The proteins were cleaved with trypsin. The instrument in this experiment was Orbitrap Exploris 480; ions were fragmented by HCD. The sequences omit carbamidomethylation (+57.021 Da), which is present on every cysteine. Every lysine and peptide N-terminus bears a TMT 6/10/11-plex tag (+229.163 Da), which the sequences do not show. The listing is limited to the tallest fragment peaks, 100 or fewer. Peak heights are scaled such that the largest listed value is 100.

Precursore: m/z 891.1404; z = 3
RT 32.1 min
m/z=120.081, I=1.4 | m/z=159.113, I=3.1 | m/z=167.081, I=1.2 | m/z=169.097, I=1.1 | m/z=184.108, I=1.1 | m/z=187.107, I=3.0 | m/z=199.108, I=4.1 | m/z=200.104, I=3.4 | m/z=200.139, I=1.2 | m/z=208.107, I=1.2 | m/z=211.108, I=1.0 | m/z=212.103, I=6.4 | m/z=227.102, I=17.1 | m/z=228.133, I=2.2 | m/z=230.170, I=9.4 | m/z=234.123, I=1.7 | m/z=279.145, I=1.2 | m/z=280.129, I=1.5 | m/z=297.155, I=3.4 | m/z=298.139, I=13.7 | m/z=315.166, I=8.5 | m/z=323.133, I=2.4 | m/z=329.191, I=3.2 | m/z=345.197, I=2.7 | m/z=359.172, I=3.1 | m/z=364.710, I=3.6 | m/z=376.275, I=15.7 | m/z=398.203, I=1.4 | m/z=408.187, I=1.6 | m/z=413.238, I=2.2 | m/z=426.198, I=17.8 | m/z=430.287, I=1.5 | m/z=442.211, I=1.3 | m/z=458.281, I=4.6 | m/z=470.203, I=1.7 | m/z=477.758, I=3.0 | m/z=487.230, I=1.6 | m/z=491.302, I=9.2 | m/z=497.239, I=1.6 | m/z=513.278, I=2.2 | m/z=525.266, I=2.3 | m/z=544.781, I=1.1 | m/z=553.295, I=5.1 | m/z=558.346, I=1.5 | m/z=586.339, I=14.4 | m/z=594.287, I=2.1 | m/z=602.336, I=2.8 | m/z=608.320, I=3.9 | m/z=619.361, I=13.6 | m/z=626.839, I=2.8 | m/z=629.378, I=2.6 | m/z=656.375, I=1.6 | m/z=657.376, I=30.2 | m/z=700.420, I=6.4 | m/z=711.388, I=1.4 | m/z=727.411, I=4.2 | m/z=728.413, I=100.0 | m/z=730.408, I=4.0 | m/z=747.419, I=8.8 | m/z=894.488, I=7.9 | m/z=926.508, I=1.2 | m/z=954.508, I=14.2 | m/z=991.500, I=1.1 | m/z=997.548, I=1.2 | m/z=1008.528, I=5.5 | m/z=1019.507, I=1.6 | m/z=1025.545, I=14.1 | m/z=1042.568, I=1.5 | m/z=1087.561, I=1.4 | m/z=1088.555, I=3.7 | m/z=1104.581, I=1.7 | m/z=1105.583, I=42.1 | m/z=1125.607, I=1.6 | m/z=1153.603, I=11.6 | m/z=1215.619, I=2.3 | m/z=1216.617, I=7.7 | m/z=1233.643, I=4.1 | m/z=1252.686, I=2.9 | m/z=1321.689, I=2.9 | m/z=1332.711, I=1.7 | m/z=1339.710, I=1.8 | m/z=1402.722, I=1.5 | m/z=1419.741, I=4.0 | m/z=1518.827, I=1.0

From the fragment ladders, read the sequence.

At charge 3+, a precursor m/z of 891.1404 gives a neutral mass of 2670.399 Da.

Starting from water plus a proton (19.018), the y series reads from the C-terminus:
y1 376.275: +357.257 = K(+229.16)
y2 491.302: +115.027 = D
y3 619.361: +128.059 = Q
y4 747.419: +128.058 = Q
y5 894.488: +147.069 = F
y6 1008.528: +114.040 = N
y7 1105.583: +97.055 = P
y8 1233.643: +128.060 = Q
y9 1332.711: +99.068 = V
y10 1419.741: +87.030 = S
MH+ exceeds the last y ion by 1251.67, corresponding to a gap, left open

b series | from N-terminus | start H+ (1.007):
b1 345.197: +344.190 = D with the terminal +229.16
b2 458.281: +113.084 = L/I
b3 586.339: +128.058 = Q
b4 657.376: +71.037 = A
b5 728.413: +71.037 = A
b7 954.508: +226.095 = possibly E + P
b8 1025.545: +71.037 = A
b9 1153.603: +128.058 = Q
b11 1339.710: +186.107 = possibly S + V

b 1153.603 plus y 1419.741 differs from the neutral mass plus two protons by 99.07 = V

These steps get as far as DLQAA(226.095 Da)AQVSVQPNFQQDK, leaving the gaps open. L is written for L/I.

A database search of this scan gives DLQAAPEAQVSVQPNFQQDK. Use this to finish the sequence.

PE weighs 226.095, for the gap of 226.095.
Calculated mass 2670.402 Da; observed 2670.399 Da.

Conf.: confident
Marked peaks: y1 = 376.28; y2 = 491.30; y3 = 619.36; y4 = 747.42; y5 = 894.49; y6 = 1008.53; y7 = 1105.58; y7^2 = 553.30; y8 = 1233.64; y9 = 1332.71; y10 = 1419.74; b1 = 345.20; b2 = 458.28; b3 = 586.34; b4 = 657.38; b5 = 728.41; b7 = 954.51; b8 = 1025.55; b9 = 1153.60; b11 = 1339.71; y3-17 = 602.34; y6-17 = 991.50; y7-17 = 1088.56; y7-17^2 = 544.78; y8-17 = 1216.62; y8-18^2 = 608.32; y10-17 = 1402.72; b5-17 = 711.39; b11-18 = 1321.69; a2 = 430.29; a3 = 558.35; a4 = 629.38; a5 = 700.42; a7 = 926.51; a8 = 997.55; a9 = 1125.61; VS-28 internal = 159.11; AP internal = 169.10; PN-28 internal = 184.11; VS internal = 187.11; PE-28 internal = 199.11; QA internal = 200.10; QV-28 internal = 200.14; PN internal = 212.10; PE internal = 227.10; QV internal = 228.13; APE-18 internal = 280.13; QVS-18 internal = 297.16; APE internal = 298.14; QVS internal = 315.17; PNF internal = 359.17; PEAQ internal = 426.20; QPNF internal = 487.23; PEAQV internal = 525.27; immonium F = 120.08; whole tag = 230.17